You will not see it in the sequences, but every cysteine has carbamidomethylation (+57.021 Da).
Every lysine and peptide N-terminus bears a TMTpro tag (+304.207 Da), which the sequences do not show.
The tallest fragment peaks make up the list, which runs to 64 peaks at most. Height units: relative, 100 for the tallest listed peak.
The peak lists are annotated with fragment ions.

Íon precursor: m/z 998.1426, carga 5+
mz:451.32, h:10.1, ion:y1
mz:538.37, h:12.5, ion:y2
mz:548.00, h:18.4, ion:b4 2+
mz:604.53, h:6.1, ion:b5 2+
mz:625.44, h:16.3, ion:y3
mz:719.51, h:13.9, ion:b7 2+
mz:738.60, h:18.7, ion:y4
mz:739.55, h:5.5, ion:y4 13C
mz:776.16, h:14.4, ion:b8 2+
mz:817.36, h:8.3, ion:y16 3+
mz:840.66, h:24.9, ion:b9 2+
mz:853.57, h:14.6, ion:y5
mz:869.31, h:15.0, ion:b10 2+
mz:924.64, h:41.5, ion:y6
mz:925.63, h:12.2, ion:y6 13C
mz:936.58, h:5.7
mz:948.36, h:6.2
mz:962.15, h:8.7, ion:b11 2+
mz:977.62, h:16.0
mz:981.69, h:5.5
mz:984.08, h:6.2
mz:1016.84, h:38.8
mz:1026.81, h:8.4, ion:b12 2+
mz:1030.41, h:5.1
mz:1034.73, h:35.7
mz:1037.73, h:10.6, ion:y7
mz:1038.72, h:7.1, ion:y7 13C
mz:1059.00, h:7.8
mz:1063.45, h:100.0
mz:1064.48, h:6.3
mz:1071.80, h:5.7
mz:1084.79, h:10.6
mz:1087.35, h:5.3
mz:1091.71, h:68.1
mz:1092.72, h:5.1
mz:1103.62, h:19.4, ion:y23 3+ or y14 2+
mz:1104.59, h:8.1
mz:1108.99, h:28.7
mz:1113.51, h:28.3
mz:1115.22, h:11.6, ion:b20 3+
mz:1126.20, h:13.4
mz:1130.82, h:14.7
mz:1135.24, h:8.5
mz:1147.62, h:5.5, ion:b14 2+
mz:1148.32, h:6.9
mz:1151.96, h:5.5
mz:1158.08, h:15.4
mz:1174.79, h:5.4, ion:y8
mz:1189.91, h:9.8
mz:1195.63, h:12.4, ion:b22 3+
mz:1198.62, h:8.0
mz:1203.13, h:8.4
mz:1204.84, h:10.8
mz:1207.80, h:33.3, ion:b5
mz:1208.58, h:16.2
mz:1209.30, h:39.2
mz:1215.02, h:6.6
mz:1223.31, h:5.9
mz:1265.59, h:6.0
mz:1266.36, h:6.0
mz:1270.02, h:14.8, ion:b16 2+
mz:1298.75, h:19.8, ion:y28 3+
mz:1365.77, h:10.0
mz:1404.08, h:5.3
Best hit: KIEDLTELEGWEELEDNEKEQITQHIADLSSK
Confidence: 0.99
Modifications: only the fixed ones; Calculated mass: 4985.6504 Da; Precursor error: +5.3 ppm; Matched intensity: 40%; Cleavages seen: 20 of 31; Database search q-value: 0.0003; Protein's organism: Homo sapiens; Residues the ladder does not order: K1-D4, T6-E7, E13-L14, E15-D16, N17-E20, Q21-I22, T23-Q24

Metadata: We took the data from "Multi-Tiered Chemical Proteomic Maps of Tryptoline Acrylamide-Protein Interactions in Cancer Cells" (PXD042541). The sample derives from Homo sapiens. Proteolysis was carried out with trypsin. Frag. method: CID. MS2 resolution: low (0.5 m/z tolerance).